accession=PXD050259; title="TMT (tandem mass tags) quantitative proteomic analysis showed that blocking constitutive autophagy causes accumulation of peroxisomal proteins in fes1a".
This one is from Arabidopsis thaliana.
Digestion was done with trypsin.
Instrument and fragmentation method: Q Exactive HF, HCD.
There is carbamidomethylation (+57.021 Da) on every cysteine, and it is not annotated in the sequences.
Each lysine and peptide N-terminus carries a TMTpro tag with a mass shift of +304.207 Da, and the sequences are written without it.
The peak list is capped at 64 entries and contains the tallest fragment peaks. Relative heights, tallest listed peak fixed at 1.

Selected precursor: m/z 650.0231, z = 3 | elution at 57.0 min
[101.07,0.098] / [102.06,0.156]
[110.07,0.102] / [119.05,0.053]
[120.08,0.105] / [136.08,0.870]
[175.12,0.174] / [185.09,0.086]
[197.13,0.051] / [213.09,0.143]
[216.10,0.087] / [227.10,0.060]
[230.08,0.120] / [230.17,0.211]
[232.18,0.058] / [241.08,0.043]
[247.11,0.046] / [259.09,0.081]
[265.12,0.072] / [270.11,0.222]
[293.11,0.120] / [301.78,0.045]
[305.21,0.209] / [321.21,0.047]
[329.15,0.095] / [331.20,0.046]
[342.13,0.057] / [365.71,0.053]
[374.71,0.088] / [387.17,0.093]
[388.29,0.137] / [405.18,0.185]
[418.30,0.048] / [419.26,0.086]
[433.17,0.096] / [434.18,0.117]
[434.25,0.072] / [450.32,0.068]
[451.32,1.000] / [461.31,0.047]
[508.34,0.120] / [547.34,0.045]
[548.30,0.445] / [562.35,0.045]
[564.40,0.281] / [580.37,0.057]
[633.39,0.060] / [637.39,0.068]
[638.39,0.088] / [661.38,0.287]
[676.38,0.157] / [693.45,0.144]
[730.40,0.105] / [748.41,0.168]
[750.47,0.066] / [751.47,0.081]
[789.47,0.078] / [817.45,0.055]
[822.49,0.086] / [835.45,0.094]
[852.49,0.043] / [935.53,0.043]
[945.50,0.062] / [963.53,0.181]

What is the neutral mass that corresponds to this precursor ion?
1947.047 Da; that is (m/z − 1.00728) times 3.

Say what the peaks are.
- 451.32: y(1) +K
- 564.40: y(2) +I
- 693.45: y(3) +E
- 822.49: y(4) +E
- 419.26: b(1) +N
- 548.30: b(2) +E
- 661.38: b(3) +L
- 748.41: b(4) +S
- 835.45: b(5) +S
- 730.40: b(4)-H2O
- 945.50: b(6)-H2O
- 633.39: a(3)
- 216.10: int SQ
- 241.08: int EE-H2O
- 259.09: int EE
- 265.12: int YE-CO
- 293.11: int YE
- 101.07: Q immonium
- 102.06: E immonium
- 136.08: Y immonium
- 305.21: intact tag

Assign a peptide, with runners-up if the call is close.
NELSSQYEEIK
Match probability: 99%